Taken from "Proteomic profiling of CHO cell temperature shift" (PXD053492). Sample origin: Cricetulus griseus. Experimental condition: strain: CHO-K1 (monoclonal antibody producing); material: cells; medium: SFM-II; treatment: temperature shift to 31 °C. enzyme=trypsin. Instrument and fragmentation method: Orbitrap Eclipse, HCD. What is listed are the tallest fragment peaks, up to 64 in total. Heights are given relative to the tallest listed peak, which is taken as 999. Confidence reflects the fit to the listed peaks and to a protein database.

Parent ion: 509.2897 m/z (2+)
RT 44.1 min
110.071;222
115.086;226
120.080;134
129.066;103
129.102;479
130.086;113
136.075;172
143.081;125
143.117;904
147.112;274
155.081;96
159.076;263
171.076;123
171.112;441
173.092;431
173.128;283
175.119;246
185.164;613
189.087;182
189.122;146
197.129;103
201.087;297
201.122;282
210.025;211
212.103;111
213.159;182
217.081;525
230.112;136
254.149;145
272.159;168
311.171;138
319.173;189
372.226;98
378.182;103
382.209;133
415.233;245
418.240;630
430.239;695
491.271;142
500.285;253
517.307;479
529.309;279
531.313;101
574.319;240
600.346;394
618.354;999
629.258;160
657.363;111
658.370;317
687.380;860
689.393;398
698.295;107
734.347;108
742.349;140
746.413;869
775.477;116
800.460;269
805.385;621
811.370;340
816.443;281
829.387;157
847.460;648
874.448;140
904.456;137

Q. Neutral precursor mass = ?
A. A neutral mass of 1016.565 Da follows from (m/z − 1.00728) × 2.

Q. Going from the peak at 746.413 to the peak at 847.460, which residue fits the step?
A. Spacing 101.047 -> threonine (T), residue mass 101.048.

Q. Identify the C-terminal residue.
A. Arginine [R].

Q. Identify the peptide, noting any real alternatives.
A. GLTGATVVSGR, 0.90

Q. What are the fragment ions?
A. 618.354 (y6), 143.117 (a2), 746.413 (y8), 847.460 (y9), 418.240 (y4), 517.307 (y5), 171.112 (b2), 689.393 (y7), 500.285 (precursor-H2O++), 175.119 (y1), 415.233 (y9-H2O++), 319.173 (y3), 272.159 (b3), 254.149 (b3-H2O), 311.171 (b4-H2O), 230.112 (internal-TGA), 382.209 (b5-H2O), 212.103 (internal-TGA-H2O)
Probable co-eluting peptide: TDLSAVPASR, 2+, precursor 508.77. Ions: 217.081 (b2), 430.239 (y4), 529.309 (y5), 600.346 (y6), 687.380 (y7), 800.460 (y8)